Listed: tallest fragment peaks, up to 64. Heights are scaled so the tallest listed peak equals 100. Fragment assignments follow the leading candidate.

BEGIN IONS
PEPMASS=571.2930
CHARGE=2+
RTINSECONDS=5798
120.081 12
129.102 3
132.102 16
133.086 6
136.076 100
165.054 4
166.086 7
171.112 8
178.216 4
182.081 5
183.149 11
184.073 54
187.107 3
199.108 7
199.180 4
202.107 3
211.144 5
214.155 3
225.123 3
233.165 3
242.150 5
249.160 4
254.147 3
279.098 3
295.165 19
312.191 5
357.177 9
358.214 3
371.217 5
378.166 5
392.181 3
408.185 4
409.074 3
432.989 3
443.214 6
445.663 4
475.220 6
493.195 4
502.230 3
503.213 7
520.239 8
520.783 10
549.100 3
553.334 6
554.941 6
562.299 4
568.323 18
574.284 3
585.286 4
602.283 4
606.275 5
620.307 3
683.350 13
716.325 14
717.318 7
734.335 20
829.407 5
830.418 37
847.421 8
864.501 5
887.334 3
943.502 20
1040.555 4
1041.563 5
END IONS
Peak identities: 132.102 y1 +L | 295.165 y2 +Y | 242.150 b2 +QL | 357.177 b3 +D | 520.239 b4 +Y | 734.335 b6 +VD | 847.421 b7 +L | 225.123 b2-NH3 | 502.230 b4-H2O | 503.213 b4-NH3 | 602.283 b5-NH3 | 716.325 b6-H2O | 829.407 b7-H2O | 214.155 a2 | 279.098 DY internal | 378.166 DYV internal | 392.181 LDY internal | 493.195 DYVD internal | 136.076 imm(Y)
Best candidate: QLDYVDLYL, probability 0.75; or QLDYVDLYI, probability 0.25
The I/L forms fit the peaks equally well.
Neutral mass: 1140.571 Da
Likely interfering peptide: TPIFDFRVF [z=2] - 166.086 y1 | 199.108 b2 | 312.191 b3 | 568.323 y4 | 574.284 b5 | 683.350 y5 | 830.418 y6 | 943.502 y7 | 1040.555 y8

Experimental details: This sample is of Homo sapiens origin. The sample: extract: HLA-I bound peptides (immunoprecipitation). The peptides were not produced by a protease digestion step. Spectra were acquired by HCD fragmentation; the instrument was Orbitrap Fusion Lumos.